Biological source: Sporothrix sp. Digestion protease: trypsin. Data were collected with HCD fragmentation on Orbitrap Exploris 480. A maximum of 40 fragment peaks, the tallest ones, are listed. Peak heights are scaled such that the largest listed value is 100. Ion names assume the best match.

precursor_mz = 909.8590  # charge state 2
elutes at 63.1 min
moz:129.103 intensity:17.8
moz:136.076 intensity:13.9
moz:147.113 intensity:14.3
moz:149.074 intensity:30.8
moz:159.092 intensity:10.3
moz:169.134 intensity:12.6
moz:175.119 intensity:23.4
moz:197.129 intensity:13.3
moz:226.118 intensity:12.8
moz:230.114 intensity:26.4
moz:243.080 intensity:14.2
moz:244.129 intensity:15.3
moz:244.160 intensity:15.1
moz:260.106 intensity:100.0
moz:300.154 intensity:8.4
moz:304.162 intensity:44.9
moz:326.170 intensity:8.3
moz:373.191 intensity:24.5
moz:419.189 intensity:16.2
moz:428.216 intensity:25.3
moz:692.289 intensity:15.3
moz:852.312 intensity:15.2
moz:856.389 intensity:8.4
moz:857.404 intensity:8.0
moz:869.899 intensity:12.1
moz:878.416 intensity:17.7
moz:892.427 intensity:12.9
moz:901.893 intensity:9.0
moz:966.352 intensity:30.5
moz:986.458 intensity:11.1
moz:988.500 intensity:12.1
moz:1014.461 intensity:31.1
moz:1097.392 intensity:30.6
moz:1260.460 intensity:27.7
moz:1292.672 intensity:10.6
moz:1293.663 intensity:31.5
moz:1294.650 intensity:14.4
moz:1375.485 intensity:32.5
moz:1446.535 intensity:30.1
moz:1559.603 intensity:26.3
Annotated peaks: {"imm(Y)": 136.076, "y1": 175.119, "b2-NH3": 243.080, "b2": 260.106, "int. LAD": 300.154, "y2": 304.162, "b3": 373.191, "y3": 419.189, "int. QLAD": 428.216, "y6": 692.289, "y7": 852.312, "y8": 966.352, "y9": 1097.392, "y10": 1260.460, "y11": 1375.485, "y12": 1446.535, "y13": 1559.603}
Candidate sequences: {"MQLADYMNC[+57.0215]GTDDER": "99%"}
Formula: C71H111N21O29S3; Calculated mass: 1817.7019 Da; Precursor mass error: +0.9 ppm; Bonds covered: 11 of 14; From protein: 1,3-beta-glucanosyltransferase (GAS5, A0ABP0BGY6); Neutral mass: 1817.703 Da